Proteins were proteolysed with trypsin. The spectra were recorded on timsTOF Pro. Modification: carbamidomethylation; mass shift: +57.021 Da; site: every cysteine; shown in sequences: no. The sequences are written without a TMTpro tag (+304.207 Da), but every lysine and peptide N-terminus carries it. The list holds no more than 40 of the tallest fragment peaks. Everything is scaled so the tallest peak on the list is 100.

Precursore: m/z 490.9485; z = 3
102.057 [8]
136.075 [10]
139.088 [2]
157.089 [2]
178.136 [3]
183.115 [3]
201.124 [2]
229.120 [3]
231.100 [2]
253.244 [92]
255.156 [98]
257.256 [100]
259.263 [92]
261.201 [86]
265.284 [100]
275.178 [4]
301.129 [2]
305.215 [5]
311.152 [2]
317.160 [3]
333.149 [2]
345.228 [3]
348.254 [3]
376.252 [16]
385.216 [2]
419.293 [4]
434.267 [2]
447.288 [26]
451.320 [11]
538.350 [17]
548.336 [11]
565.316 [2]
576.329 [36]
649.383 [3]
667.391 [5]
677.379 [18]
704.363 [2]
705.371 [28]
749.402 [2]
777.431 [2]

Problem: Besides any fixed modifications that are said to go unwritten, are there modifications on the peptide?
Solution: No modification to report.

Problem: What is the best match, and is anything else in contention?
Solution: AAEEVESK
Posterior probability: 0.99
Not ruled out: n/a

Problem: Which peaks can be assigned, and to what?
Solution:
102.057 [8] [none]
136.075 [10] [none]
139.088 [2] [none]
157.089 [2] [none]
178.136 [3] [none]
183.115 [3] [none]
201.124 [2] [none]
229.120 [3] [none]
231.100 [2] [none]
253.244 [92] [none]
255.156 [98] [none]
257.256 [100] [none]
259.263 [92] [none]
261.201 [86] [none]
265.284 [100] [none]
275.178 [4] [none]
301.129 [2] [none]
305.215 [5] [tag ion]
311.152 [2] [none]
317.160 [3] [none]
333.149 [2] [none]
345.228 [3] [none]
348.254 [3] [a_1]
376.252 [16] [b_1]
385.216 [2] [none]
419.293 [4] [a_2]
434.267 [2] [none]
447.288 [26] [b_2]
451.320 [11] [y_1]
538.350 [17] [y_2]
548.336 [11] [a_3]
565.316 [2] [none]
576.329 [36] [b_3]
649.383 [3] [y_3-H2O]
667.391 [5] [y_3]
677.379 [18] [a_4]
704.363 [2] [none]
705.371 [28] [b_4]
749.402 [2] [none]
777.431 [2] [none]

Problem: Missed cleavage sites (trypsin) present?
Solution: No, none.